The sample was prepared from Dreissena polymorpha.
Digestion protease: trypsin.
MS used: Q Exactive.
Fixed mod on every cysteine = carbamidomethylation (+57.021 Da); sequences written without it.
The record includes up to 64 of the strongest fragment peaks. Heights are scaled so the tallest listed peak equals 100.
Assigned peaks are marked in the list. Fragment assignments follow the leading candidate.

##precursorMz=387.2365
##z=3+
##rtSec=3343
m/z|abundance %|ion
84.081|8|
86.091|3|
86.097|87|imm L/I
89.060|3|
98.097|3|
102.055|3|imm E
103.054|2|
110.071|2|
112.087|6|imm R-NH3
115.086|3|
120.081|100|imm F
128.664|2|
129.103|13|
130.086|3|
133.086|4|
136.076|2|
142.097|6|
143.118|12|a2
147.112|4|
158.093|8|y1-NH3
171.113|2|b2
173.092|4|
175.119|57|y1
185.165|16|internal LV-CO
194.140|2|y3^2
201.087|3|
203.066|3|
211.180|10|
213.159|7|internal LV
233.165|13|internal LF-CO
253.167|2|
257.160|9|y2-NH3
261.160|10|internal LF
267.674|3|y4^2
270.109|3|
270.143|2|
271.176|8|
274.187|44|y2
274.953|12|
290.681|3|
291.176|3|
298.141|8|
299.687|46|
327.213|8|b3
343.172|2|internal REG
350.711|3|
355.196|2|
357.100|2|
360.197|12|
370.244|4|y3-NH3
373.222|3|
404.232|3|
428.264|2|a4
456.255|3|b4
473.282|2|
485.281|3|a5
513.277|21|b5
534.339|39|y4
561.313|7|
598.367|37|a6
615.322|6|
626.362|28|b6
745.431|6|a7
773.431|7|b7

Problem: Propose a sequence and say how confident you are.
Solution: GLREGLFLVR [99%]